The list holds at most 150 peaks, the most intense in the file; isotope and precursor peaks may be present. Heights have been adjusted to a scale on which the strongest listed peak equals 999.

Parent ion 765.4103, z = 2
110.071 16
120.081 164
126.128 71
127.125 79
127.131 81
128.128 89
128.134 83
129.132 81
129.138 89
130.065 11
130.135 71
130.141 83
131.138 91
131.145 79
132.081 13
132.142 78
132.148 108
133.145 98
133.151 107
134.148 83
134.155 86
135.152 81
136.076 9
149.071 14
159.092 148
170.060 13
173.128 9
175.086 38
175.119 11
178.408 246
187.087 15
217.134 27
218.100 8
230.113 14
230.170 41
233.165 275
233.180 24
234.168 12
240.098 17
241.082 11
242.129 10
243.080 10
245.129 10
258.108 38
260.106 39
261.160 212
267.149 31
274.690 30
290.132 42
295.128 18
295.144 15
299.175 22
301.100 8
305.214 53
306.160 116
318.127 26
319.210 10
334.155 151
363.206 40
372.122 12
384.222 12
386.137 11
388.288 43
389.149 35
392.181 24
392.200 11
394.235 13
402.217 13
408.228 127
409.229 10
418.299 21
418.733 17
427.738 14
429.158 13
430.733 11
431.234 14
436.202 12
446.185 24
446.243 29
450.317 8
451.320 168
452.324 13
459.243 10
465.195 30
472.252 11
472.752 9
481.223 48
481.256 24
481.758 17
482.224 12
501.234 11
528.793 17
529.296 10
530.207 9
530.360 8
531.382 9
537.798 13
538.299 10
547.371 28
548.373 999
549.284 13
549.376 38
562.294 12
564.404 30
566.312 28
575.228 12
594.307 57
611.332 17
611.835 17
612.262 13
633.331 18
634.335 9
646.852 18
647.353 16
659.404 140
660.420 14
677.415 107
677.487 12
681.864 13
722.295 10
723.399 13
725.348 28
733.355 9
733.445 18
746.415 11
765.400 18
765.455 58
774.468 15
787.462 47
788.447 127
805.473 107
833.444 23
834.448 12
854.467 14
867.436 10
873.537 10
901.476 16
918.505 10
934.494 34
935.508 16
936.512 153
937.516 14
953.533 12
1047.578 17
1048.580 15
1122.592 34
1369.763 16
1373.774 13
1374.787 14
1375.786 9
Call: LFFWMQEPK[TMTpro]
How sure: confident, 99%
Calculated mass: 1528.8073 Da | Error: -0.8 ppm | Bond coverage: 7 of 8 | Source protein: Proteasomal ubiquitin receptor ADRM1 (ADRM1, Q16186) | Protein positions: 105-113 | Organism: Homo sapiens | Measured neutral mass: 1528.806 Da
Peaks accounted for:
* 120.081 = imm F
* 126.128 = reporter ion
* 127.125 = reporter ion
* 127.131 = reporter ion
* 128.128 = reporter ion
* 128.134 = reporter ion
* 129.132 = reporter ion
* 129.138 = reporter ion
* 130.135 = reporter ion
* 130.141 = reporter ion
* 131.138 = reporter ion
* 131.145 = reporter ion
* 132.142 = reporter ion
* 132.148 = reporter ion
* 133.145 = reporter ion
* 133.151 = reporter ion
* 134.148 = reporter ion
* 134.155 = reporter ion
* 135.152 = reporter ion
* 159.092 = imm W
* 230.113 = int. QE-CO
* 233.165 = a2
* 234.168 = a2 isotope
* 240.098 = int. QE-H2O
* 258.108 = int. QE
* 260.106 = int. MQ
* 261.160 = b2
* 267.149 = int. FF-CO
* 290.132 = int. WM-CO
* 295.144 = int. FF
* 305.214 = intact tag
* 306.160 = int. FW-CO
* 318.127 = int. WM
* 334.155 = int. FW
* 389.149 = int. MQE
* 394.235 = y4-H2O++
* 408.228 = b3
* 409.229 = b3 isotope
* 446.185 = int. WMQ
* 451.320 = y1
* 452.324 = y1 isotope
* 465.195 = int. FWM
* 481.223 = int. FFW
* 482.224 = int. FFW isotope
* 530.360 = y2-H2O
* 548.373 = y2
* 549.376 = y2 isotope
* 566.312 = a4
* 575.228 = int. WMQE
* 594.307 = b4
* 612.262 = int. FFWM
* 659.404 = y3-H2O
* 677.415 = y3
* 725.348 = b5
* 787.462 = y4-H2O
* 788.447 = y4-NH3
* 805.473 = y4
* 918.505 = y5-H2O
* 936.512 = y5
* 937.516 = y5 isotope
* 1122.592 = y6

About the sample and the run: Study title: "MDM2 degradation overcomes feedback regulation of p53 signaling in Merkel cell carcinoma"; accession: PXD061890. Sample origin: Homo sapiens. The proteins underwent trypsin digestion. Fragmentation by HCD; spectra measured on Orbitrap Fusion Lumos.